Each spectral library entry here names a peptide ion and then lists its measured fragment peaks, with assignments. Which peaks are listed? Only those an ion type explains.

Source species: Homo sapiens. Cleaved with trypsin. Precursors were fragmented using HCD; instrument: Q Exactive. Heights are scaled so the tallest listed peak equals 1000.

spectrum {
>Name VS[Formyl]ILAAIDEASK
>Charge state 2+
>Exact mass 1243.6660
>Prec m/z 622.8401
129.102 / 142 "y1-H2O"
130.086 / 89 "y1-NH3"
147.113 / 92 "y1"
157.134 / 35 "LA-CO internal"
185.129 / 84 "LA internal"
187.108 / 32 "a2"
199.181 / 182 "IL-CO internal"
201.124 / 101 "S[Formyl]I-CO internal"
215.103 / 87 "b2"
227.175 / 105 "IL internal"
229.119 / 56 "S[Formyl]I internal"
234.145 / 110 "y2"
245.077 / 31 "DE internal"
256.166 / 65 "LAA internal"
298.212 / 24 "ILA internal"
300.155 / 22 "AID internal"
305.182 / 123 "y3"
316.115 / 71 "DEA internal"
324.193 / 29 "S[Formyl]IL-H2O internal"
328.187 / 110 "b3"
342.203 / 60 "S[Formyl]IL internal"
369.250 / 25 "ILAA internal"
413.241 / 55 "S[Formyl]ILA internal"
413.275 / 33 "a4"
416.213 / 19 "y4-H2O"
429.199 / 83 "AIDE internal"
434.225 / 179 "y4"
441.271 / 23 "b4"
549.252 / 234 "y5"
662.336 / 274 "y6"
715.364 / 26 "y7-H2O"
733.373 / 630 "y7"
786.399 / 23 "y8-H2O"
804.410 / 1000 "y8"
917.494 / 470 "y9"
1030.579 / 69 "y10"
1127.593 / 22 "y11-H2O"
1128.599 / 23 "y11-H2O 13C"
1145.600 / 72 "y11"
}
Reliability: 90%